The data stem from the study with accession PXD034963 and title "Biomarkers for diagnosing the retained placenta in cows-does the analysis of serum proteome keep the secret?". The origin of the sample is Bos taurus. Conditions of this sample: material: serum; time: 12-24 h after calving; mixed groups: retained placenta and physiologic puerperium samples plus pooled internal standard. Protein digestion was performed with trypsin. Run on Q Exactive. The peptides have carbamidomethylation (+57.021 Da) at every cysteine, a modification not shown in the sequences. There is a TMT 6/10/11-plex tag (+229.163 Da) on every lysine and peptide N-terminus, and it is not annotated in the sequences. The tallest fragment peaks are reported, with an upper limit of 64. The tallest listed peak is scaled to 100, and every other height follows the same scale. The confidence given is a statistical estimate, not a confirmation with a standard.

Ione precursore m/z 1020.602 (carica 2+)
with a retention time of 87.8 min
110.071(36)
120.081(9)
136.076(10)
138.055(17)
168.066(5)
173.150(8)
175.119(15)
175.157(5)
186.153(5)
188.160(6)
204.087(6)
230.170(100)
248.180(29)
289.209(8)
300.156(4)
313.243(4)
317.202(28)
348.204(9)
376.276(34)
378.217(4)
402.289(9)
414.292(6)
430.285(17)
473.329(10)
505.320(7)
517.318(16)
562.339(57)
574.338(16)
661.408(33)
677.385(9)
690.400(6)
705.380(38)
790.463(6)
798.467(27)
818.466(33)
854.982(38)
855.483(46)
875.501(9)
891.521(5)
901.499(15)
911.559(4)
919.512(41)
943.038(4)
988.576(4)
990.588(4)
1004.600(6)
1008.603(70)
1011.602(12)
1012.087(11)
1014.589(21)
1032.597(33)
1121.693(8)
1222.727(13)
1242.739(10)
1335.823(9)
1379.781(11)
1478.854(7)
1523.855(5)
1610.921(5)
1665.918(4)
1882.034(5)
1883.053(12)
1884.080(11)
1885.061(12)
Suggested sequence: SLSGMLTLPLHVGEK (prob. 99%)
PTMs: only the fixed ones
Theoretical neutral mass: 2039.1855 Da
Matched intensity: 72%
Backbone bonds with an ion: 14 of 14
Protein: Protein HP-20 homolog (Q2KIT0)
Species: Bos taurus
Observed mass: 2039.189 Da
Explained peaks:
mz,ion
230.17,tag ion
1008.60,y_7
562.34,y_3
919.51,b_7
705.38,b_5
110.07,Imm-H
376.28,y_1
1032.60,b_8
661.41,y_4
818.47,b_6
317.20,b_1
798.47,y_5
1014.59,b_8-H2O
430.29,b_2
517.32,b_3
574.34,b_4
901.50,b_7-H2O
1222.73,y_9
1011.60,precursor-H2O^2
1012.09,precursor-NH3^2
1379.78,b_11
1242.74,b_10
677.39,a_5
1335.82,y_10
348.20,int(PLH)
402.29,a_2
1121.69,y_8
289.21,a_1
1478.85,b_12
505.32,y_2
1004.60,a_8
690.40,b_11^2
891.52,a_7
1610.92,y_13
911.56,y_6
990.59,y_7-H2O